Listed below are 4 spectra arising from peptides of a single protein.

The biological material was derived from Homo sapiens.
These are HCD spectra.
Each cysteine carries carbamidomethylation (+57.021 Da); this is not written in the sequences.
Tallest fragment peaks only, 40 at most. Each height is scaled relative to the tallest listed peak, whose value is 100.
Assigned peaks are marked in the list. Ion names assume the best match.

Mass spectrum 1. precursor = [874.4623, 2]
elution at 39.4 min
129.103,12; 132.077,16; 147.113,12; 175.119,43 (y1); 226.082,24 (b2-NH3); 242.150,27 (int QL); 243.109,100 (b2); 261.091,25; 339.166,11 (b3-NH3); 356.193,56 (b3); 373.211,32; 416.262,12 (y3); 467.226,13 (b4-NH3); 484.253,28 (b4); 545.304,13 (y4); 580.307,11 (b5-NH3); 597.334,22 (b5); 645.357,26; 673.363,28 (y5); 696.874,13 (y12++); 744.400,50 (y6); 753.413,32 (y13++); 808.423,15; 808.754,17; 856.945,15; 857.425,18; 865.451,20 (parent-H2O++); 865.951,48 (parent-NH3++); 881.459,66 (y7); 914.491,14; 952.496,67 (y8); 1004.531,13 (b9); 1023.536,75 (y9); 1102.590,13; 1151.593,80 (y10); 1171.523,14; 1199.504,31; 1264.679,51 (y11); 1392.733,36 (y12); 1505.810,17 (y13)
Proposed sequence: NQLQLQAAHAQEQIR - confident

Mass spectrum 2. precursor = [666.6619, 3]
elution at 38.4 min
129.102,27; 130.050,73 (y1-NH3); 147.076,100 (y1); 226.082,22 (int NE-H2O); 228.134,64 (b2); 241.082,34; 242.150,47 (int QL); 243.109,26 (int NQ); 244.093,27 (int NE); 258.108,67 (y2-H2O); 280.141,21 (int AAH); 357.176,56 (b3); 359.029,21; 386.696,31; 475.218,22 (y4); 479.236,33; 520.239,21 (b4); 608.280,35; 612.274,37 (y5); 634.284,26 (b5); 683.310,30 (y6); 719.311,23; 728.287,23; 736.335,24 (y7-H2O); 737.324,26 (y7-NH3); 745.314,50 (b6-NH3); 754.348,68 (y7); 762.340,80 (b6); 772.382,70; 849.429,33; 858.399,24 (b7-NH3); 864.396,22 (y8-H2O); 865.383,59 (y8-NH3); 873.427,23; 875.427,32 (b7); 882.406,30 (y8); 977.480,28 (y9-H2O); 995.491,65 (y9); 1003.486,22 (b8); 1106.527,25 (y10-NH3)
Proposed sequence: LNEYNQLQLQAAHAQEQ - confident

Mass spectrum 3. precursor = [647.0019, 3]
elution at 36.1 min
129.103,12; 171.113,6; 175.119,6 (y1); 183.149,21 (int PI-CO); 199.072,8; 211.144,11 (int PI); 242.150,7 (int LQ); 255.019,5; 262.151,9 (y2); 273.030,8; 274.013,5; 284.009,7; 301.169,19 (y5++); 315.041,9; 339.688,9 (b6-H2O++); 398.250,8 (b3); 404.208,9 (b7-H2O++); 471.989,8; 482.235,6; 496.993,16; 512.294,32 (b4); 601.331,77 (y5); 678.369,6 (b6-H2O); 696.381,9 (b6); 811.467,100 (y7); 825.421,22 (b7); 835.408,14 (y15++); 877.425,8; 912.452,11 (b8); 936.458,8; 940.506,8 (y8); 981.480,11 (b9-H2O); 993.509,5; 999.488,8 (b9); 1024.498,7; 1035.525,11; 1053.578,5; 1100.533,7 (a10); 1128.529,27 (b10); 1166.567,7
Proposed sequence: RLQNPSESSEPIPLESR - confident

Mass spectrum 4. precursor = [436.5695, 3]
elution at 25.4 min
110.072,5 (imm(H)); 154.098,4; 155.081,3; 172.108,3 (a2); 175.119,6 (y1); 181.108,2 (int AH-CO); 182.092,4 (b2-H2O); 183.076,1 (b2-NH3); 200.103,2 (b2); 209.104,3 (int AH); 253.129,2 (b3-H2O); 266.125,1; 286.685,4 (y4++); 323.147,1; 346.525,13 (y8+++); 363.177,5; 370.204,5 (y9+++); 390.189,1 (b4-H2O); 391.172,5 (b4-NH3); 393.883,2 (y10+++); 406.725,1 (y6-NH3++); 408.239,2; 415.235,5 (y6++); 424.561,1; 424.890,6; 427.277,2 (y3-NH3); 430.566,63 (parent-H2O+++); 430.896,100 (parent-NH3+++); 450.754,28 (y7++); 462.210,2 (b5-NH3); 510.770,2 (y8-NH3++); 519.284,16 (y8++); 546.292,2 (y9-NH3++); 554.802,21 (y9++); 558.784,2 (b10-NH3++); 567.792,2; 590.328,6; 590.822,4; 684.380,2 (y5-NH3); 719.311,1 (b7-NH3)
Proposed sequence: QAAHAQEQIRR - confident

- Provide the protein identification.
  Alpha-S1-casein (CSN1S1, P47710).

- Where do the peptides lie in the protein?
  RLQNPSESSEPIPLESR (26-42), LNEYNQLQLQAAHAQEQ (106-122), NQLQLQAAHAQEQIR (110-124), QAAHAQEQIRR (115-125).

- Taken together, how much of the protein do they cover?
  37/185 residues (20%).